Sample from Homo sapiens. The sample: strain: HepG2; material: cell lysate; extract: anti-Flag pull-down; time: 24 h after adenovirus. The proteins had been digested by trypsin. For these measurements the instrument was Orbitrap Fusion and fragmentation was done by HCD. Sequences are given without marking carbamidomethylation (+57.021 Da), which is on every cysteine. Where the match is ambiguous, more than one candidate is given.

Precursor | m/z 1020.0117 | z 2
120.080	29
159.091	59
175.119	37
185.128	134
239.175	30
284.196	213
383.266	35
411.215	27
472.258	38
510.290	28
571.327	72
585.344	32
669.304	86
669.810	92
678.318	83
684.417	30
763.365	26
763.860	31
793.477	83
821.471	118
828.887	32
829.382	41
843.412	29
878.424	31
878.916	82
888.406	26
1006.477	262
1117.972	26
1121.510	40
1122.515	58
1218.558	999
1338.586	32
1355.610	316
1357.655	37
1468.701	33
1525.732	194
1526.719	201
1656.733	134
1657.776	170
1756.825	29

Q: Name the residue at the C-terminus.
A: Arginine, R.

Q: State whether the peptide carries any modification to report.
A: No, there is none to report.

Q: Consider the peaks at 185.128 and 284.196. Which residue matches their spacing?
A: The difference is 99.068, which corresponds to valine (V), residue mass 99.068.

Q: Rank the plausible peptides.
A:
1. LAVVMGLHPDYFTSFWR: very high

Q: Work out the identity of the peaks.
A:
175.12,y1 +R
843.41,y6
1006.48,y7 +Y
1121.51,y8 +D
1218.56,y9 +P
1355.61,y10 +H
678.32,y10(2+)
1468.70,y11 +L
1525.73,y12 +G
763.37,y12(2+)
1656.73,y13 +M
828.89,y13(2+)
878.42,y14(2+) +V
185.13,b2 +LA
284.20,b3 +V
383.27,b4 +V
571.33,b6 +MG
684.42,b7 +L
821.47,b8 +H
1338.59,y10-17
669.30,y10-18(2+)
669.81,y10-17(2+)
793.48,a8
120.08,F immonium
159.09,W immonium
763.86,y12(2+) isotope
829.38,y13(2+) isotope